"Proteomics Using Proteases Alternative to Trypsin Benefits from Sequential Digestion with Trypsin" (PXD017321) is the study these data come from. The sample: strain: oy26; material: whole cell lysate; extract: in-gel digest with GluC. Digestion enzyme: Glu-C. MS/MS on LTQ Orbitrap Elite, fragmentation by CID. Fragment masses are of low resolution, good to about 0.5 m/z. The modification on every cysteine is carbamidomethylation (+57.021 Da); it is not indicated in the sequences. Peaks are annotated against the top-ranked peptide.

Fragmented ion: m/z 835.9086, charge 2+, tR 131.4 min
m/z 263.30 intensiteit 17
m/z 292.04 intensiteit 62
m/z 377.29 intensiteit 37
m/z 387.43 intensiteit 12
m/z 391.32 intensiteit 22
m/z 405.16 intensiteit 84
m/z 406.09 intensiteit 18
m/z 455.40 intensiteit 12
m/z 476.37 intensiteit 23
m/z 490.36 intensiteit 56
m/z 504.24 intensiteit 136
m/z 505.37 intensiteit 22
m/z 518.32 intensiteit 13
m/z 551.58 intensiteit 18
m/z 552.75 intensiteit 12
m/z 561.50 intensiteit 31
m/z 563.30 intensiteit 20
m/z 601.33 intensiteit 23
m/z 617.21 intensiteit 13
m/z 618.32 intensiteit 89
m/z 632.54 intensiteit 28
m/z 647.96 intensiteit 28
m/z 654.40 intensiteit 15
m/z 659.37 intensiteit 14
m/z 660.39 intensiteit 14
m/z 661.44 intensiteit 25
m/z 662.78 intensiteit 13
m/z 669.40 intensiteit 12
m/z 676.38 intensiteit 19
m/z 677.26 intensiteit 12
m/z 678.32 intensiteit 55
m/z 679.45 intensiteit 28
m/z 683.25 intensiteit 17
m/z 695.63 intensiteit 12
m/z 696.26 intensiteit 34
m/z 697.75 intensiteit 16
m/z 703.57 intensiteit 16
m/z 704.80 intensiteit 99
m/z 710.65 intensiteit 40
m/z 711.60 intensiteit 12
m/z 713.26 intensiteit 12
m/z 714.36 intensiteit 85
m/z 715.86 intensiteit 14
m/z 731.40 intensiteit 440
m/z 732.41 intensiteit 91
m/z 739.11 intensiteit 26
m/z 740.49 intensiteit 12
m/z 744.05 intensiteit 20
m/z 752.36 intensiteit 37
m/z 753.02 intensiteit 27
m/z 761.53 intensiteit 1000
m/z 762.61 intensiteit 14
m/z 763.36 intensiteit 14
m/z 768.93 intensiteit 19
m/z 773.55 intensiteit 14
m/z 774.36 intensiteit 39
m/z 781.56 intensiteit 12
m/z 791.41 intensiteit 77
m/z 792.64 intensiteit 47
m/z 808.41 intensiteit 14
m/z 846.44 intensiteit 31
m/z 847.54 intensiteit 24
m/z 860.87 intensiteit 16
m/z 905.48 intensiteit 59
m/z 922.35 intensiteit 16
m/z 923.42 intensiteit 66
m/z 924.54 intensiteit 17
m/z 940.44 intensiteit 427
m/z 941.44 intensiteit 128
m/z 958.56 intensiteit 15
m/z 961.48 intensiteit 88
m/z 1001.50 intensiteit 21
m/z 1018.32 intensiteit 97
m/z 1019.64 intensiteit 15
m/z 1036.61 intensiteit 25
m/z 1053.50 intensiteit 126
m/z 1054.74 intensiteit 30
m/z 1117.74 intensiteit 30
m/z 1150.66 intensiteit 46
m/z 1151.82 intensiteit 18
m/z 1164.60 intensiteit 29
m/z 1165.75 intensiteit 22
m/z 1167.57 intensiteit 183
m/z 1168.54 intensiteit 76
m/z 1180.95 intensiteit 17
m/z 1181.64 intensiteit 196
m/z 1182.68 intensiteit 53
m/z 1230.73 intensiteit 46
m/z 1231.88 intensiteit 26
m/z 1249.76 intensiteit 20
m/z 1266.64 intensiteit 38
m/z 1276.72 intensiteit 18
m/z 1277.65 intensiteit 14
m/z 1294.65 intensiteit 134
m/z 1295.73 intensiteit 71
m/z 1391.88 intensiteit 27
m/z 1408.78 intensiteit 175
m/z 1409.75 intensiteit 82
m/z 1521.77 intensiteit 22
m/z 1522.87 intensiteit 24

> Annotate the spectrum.
- 490.36: y4
- 940.44: y8
- 1053.50: y9 +I
- 1167.57: y10 +N
- 292.04: b2 +YQ
- 405.16: b3 +L
- 504.24: b4 +V
- 618.32: b5 +N
- 731.40: b6 +I
- 846.44: b7 +D
- 961.48: b8 +D
- 1018.32: b9 +G
- 1181.64: b10 +Y
- 1294.65: b11 +L
- 1408.78: b12 +N
- 1521.77: b13 +L
- 923.42: y8-NH3
- 601.33: b5-NH3
- 714.36: b6-NH3
- 1001.50: b9-NH3
- 1164.60: b10-NH3
- 476.37: a4
- 406.09: b3 M+1
- 505.37: b4 M+1
- 732.41: b6 M+1
- 924.54: y8-NH3 M+1
- 941.44: y8 M+1
- 1165.75: b10-NH3 M+1
- 1168.54: y10 M+1
- 1182.68: b10 M+1
- 1295.73: b11 M+1
- 1409.75: b12 M+1
- 1522.87: b13 M+1

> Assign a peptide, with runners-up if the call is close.
1. YQLVNIDDGYLNLM | very high, 99%

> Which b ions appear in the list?
b2, b3, b4, b5, b6, b7, b8, b9, b10, b11, b12 and b13.

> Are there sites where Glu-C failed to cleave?
The peptide contains none.